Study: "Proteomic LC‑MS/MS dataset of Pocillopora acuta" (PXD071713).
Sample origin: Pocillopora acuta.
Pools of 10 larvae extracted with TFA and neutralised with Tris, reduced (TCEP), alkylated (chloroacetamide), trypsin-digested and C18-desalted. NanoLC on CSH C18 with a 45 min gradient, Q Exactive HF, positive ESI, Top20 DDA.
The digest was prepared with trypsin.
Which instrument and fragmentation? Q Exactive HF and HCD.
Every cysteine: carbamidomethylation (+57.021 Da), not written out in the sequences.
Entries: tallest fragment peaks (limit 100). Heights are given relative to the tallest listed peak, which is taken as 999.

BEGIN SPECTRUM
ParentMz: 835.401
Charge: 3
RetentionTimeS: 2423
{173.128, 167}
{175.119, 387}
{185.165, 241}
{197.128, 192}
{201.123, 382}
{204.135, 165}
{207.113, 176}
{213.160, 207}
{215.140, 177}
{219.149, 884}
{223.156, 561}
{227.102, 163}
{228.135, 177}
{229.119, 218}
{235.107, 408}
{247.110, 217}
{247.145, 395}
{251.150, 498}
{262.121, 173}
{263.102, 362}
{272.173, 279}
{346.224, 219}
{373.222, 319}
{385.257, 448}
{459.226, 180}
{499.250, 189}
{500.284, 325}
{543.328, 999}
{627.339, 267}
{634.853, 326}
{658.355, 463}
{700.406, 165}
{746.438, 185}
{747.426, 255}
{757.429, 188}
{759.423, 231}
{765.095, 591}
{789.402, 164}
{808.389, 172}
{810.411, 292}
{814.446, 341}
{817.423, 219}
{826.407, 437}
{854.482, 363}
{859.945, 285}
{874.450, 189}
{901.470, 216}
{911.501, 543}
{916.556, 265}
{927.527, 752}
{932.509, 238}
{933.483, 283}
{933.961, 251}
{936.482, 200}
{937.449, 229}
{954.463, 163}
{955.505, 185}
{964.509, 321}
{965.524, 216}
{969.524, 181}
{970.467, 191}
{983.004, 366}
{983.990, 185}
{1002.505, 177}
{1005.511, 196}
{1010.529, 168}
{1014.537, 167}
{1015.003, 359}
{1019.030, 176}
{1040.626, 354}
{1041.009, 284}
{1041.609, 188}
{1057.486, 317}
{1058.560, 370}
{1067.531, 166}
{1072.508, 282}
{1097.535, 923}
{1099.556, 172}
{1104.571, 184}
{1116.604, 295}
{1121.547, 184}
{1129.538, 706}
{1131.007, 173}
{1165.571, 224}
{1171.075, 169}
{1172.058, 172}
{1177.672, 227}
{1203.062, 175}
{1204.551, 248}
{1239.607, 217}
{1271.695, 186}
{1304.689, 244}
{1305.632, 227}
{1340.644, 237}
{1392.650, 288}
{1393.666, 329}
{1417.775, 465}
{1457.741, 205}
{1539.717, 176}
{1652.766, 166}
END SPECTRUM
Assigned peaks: {"175.119": "y1", "373.222": "y3", "543.328": "y5", "272.173": "y5(2+)", "658.355": "y6", "757.429": "y7", "854.482": "y8", "911.501": "y9", "1058.560": "y10", "810.411": "y14(2+)", "859.945": "y15(2+)", "933.483": "y16(2+)", "1015.003": "y17(2+)", "1072.508": "y18(2+)", "1129.538": "y19(2+)", "1203.062": "y20(2+)", "247.145": "b2", "1165.571": "b20(2+)", "901.470": "y16-64(2+)", "983.004": "y17-64(2+)", "1097.535": "y19-64(2+)", "1171.075": "y20-64(2+)", "1057.486": "b18-18(2+)", "219.149": "a2"}
Shortlist:
1) VFNDYM(+15.99)VFREEFGPVDGLPTR, probability 0.99
Chemical formula: C114H166N28O34S
Calculated monoisotopic mass: 2503.1842 Da
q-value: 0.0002
Observed mass: 2503.181 Da
Residues whose order the peaks leave open: F8-E11, G17-L18, P19-T20